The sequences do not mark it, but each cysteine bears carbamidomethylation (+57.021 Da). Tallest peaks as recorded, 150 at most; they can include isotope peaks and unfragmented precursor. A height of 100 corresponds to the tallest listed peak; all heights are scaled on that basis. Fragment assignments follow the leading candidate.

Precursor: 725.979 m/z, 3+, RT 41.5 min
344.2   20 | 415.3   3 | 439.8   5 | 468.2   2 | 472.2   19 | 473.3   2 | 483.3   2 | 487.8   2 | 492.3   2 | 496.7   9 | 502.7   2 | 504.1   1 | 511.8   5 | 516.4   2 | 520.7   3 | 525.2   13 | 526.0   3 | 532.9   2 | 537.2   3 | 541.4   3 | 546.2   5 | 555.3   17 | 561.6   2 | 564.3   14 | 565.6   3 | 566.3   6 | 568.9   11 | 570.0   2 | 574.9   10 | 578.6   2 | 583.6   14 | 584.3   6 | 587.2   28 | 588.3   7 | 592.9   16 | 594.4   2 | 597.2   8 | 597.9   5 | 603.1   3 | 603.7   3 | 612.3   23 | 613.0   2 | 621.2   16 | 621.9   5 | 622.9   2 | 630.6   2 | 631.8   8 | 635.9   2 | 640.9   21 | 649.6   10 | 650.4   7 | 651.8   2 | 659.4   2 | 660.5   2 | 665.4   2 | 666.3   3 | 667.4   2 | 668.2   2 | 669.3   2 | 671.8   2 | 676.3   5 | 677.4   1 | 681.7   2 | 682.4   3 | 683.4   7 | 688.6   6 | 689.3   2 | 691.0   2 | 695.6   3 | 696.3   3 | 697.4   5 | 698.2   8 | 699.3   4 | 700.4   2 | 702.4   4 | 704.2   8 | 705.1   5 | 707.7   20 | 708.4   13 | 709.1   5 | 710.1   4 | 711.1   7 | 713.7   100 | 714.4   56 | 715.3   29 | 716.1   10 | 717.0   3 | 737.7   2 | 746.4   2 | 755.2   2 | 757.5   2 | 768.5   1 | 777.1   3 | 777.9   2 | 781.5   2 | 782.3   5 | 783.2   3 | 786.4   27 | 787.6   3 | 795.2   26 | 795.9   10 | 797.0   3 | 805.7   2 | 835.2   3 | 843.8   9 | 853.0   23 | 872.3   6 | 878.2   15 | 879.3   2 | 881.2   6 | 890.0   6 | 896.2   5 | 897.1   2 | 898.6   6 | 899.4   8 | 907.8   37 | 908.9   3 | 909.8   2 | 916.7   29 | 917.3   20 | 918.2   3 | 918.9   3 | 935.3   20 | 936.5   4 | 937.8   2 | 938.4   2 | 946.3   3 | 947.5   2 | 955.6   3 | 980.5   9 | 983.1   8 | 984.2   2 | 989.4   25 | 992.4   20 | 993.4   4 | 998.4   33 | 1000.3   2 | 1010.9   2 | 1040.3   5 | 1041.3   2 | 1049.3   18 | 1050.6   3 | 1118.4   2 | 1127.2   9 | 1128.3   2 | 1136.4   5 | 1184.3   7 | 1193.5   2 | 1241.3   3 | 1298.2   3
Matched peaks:
mz,ion
344.2,y2
472.2,y4
473.3,y4 13C
496.7,y9++
520.7,b11++
525.2,y10++
555.3,b12-H2O++
564.3,b12++
566.3,b5
568.9,y11++
583.6,b13-H2O++
587.2,y5
588.3,y5 13C
592.9,b13++
597.2,y12++
612.3,b14-H2O++
621.2,b14++
631.8,y13-H2O++
640.9,y13++ or b15-H2O++
649.6,b15++
715.3,y6
716.1,y6 13C
755.2,y16++
782.3,b7
783.2,b7 13C
786.4,b17-H2O++
795.2,b17++
843.8,b18-H2O++
853.0,b18++
896.2,b9
897.1,b9 13C
907.8,b20-H2O++
916.7,b20++
935.3,y8
936.5,y8 13C
989.4,b21-H2O++
992.4,y9
993.4,y9 13C
998.4,b21++
1040.3,b11
1041.3,b11 13C
1049.3,y10
1127.2,b12
1128.3,b12 13C
1136.4,y11
1184.3,b13
1193.5,y12
Assignment: HQGGWTDGGSGSGGGYQDGAYR[Label:13C(6)]
Probability correct: 0.99
Elemental formula: C84[13C]6H124N30O34
Explained intensity: 53%
Bond coverage: 15 of 21
Species: Mus musculus
Neutral mass: 2174.915 Da

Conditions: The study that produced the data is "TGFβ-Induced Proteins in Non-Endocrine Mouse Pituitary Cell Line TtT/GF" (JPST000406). Sample species: Mus musculus. Experimental condition: strain: TtT/GF; material: cultured cells; silac mix: vehicle (light) and TGFβ (heavy); fraction: fraction 6. Proteolysis: trypsin. For these measurements the instrument was LTQ Orbitrap. MS2 resolution: low (0.5 m/z tolerance).